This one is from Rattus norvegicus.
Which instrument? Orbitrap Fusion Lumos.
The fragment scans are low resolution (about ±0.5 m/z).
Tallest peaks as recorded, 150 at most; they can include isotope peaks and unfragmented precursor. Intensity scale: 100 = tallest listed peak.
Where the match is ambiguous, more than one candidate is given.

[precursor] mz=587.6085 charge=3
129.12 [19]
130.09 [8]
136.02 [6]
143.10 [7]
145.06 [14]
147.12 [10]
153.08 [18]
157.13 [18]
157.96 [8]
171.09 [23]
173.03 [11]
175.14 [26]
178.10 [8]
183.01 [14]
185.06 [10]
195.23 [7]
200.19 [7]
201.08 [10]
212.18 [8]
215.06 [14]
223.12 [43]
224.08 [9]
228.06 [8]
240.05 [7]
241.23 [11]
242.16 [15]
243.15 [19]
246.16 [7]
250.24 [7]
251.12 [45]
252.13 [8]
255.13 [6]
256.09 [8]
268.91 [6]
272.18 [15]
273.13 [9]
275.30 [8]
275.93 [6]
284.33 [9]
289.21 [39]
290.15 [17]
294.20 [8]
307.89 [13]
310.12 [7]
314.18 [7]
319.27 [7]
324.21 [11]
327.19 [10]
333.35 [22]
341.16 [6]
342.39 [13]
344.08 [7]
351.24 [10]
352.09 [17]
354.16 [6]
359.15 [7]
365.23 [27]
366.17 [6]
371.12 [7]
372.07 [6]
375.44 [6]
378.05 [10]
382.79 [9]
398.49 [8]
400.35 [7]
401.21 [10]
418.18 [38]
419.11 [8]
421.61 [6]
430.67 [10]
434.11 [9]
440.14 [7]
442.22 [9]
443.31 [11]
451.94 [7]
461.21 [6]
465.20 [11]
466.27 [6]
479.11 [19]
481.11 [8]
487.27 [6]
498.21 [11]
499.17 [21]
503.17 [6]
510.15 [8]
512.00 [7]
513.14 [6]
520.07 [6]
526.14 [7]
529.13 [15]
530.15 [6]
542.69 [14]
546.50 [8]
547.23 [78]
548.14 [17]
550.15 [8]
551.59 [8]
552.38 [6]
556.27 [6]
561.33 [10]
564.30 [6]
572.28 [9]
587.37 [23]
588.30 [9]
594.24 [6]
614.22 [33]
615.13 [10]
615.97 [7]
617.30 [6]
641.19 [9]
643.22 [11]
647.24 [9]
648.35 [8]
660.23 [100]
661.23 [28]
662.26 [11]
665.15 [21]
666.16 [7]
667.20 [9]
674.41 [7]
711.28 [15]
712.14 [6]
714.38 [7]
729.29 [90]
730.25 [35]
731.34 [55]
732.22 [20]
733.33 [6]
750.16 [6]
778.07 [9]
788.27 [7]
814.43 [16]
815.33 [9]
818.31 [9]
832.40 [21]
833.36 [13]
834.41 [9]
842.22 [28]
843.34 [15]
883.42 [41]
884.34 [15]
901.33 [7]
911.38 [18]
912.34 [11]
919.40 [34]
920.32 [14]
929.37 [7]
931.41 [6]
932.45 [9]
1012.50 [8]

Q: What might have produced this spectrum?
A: HITM(+15.99)DDLSTALEENR
Estimated probability: 99%
Other possibilities: none found

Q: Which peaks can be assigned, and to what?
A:
175.14 y1
289.21 y2
418.18 y3
547.23 y4
660.23 y5
731.34 y6
832.40 y7
919.40 y8
251.12 b2
352.09 b3
499.17 b4
614.22 b5
729.29 b6
365.23 b6^2
929.37 b8
465.20 b8^2
157.13 y1-18
711.28 b6-18
911.38 b8-18
223.12 a2
324.21 a3
419.11 y3 iso1
548.14 y4 iso1
615.13 b5 iso1
661.23 y5 iso1
712.14 b6-18 iso1
730.25 b6 iso1
732.22 y6 iso1
833.36 y7 iso1
912.34 b8-18 iso1
920.32 y8 iso1

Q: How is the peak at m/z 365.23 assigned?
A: The annotation at m/z 365.23 is b6^2, which stands for the first 6 residues (HITMDD), charge 2+.

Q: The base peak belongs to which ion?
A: The peak at m/z 660.23 is assigned to y5, which represents the last 5 residues (LEENR), charge 1+.